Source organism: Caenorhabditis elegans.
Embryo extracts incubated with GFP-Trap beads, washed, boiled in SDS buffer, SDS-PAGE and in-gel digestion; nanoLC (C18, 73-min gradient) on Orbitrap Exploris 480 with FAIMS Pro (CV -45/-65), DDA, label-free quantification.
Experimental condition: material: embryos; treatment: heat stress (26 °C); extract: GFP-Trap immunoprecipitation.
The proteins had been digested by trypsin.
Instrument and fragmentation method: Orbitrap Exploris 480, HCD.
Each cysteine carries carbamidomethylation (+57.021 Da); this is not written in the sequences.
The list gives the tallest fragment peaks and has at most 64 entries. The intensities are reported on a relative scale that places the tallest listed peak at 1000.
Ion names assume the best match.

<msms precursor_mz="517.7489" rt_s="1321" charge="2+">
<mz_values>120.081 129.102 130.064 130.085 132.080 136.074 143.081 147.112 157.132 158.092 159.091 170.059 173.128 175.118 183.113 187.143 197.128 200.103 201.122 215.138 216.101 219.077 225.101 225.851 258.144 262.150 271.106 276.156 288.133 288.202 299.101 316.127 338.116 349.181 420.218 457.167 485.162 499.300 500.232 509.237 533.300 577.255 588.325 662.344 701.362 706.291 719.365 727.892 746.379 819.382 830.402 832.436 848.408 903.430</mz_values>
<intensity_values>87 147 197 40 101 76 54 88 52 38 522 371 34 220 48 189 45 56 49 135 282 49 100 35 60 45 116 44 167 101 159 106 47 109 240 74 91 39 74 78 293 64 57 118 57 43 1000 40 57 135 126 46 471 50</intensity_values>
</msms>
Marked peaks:
158.092  y1-17
159.091  immonium W
175.118  y1
262.150  y2
288.133  a2
316.127  b2
349.181  y3
420.218  y4
509.237  precursor-17(2+)
533.300  y5
662.344  y6
701.362  y7-18
719.365  y7
830.402  y8-18
848.408  y8
Best match: WEGELASSR - secure, 99%
Formula: C44H67N13O16 | Calculated monoisotopic mass: 1033.4829 Da | Bond coverage: 8 of 8 | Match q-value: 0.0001 | Protein match: Dynein regulatory complex subunit 4 (CELE_Y18D10A.11, Q9XW20) | Protein positions: 77-85 | Precursor neutral mass: 1033.483 Da | Residues the ladder does not order: none